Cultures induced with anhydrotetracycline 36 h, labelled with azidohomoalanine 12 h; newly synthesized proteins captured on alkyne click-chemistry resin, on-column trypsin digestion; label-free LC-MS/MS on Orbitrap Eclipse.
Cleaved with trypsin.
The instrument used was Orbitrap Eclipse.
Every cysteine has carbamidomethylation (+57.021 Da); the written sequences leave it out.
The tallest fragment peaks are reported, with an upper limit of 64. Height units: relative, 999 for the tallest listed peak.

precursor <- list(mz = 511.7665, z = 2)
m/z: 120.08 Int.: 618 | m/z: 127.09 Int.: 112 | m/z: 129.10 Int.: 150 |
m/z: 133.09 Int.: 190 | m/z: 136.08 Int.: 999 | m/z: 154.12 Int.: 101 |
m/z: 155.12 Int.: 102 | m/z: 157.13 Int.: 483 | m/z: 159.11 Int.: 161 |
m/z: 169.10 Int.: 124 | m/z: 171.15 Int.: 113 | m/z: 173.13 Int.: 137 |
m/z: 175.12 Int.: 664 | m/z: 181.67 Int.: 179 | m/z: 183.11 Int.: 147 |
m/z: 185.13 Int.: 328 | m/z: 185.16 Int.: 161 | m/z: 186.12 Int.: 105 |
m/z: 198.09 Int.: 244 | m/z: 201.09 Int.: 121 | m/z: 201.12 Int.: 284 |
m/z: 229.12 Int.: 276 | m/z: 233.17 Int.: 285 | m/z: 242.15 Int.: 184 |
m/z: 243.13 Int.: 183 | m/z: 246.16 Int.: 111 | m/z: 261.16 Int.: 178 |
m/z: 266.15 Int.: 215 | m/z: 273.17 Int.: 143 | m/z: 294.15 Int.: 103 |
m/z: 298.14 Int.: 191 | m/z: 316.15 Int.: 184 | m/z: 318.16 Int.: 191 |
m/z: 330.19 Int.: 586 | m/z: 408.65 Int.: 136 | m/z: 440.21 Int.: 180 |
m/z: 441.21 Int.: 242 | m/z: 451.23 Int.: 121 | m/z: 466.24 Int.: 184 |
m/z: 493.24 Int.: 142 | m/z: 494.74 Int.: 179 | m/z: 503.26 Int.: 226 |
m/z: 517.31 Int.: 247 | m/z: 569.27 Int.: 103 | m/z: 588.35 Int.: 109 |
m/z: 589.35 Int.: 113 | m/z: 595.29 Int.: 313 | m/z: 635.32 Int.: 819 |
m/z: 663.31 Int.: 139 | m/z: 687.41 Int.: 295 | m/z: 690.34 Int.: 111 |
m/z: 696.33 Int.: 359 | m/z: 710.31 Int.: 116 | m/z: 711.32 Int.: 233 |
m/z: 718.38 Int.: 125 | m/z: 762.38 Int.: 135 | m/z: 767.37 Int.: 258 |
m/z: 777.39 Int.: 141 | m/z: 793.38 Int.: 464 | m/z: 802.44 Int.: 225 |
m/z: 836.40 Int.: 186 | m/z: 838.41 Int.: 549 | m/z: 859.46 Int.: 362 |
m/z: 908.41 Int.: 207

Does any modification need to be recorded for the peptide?
Negative.

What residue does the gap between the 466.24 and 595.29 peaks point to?
The separation is 129.05, consistent with glutamate (E) at residue mass 129.04.

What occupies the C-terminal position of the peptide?
Residue: arginine (R).

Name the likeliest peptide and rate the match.
  ALAATEFSGR (0.99)

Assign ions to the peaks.
175.12: y1; 466.24: y4; 595.29: y5; 298.14: y5²⁺; 696.33: y6; 767.37: y7; 838.41: y8; 185.13: b2; 157.13: a2; 503.26: precursor-NH3²⁺; 120.08: immonium F

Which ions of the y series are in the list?
y1, y4, y5, y6, y7 and y8.